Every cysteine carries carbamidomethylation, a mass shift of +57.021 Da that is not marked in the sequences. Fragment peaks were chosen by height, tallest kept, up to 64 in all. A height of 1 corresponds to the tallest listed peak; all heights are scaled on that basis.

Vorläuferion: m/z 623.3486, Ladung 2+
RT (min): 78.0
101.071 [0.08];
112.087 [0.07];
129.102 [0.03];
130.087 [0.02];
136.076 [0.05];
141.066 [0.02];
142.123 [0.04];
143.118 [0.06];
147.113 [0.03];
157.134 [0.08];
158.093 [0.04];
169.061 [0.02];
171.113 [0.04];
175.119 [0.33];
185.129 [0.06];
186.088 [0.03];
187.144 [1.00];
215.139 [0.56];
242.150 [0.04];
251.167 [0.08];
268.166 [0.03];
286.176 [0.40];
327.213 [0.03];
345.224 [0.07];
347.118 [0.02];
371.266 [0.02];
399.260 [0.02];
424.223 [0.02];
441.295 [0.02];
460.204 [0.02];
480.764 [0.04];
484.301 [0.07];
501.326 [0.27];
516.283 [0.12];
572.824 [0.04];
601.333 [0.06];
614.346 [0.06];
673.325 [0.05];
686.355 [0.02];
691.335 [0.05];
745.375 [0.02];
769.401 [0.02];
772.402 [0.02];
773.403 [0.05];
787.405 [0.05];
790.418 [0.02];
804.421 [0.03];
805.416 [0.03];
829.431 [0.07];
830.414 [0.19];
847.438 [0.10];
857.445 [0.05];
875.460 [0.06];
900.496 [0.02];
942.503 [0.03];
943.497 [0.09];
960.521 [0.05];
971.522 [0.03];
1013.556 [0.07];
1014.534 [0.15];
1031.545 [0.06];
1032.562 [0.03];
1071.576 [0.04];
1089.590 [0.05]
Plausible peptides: {"TIALGSSDGLRR": "99%"}
Modifications: none
Formula: C51H92N18O18
Error: -0.8 ppm
Share of listed intensity explained: 79%
Taxon: Bordetella bronchiseptica
Precursor neutral mass: 1244.683 Da
Residues the ladder does not order: S6-D8, G9-R11
Annotated peaks:
mz,ion
112.087,immonium R-NH3
143.118,LG-CO internal
157.134,IA-CO internal
158.093,y1-NH3
171.113,LG internal
175.119,y1
185.129,IA internal
187.144,a2
215.139,b2
242.150,ALG internal
268.166,b3-H2O
286.176,b3
327.213,GLR internal
347.118,GSSD internal
371.266,a4
399.260,b4
424.223,y8++
480.764,y9++
484.301,y4-NH3
501.326,y4
516.283,y10++
572.824,y11++
614.346,parent-H2O++
686.355,y6-NH3
745.375,b8
772.402,y7-H2O
790.418,y7
829.431,y8-H2O
830.414,y8-NH3
847.438,y8
942.503,y9-H2O
943.497,y9-NH3
960.521,y9
1013.556,y10-H2O
1014.534,y10-NH3
1071.576,b11

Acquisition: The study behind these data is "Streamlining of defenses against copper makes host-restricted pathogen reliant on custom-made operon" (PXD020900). The sample was prepared from Bordetella bronchiseptica. The study examines how Bordetella species cope with copper excess. Bacteria grown in Stainer-Scholte medium with or without 2 mM CuSO4 were analysed by shotgun proteomics of soluble and insoluble fractions to find copper-induced proteins. Conditions of this sample: material: cells; medium: Stainer-Scholte medium. Digested with trypsin. The instrument used was Q Exactive.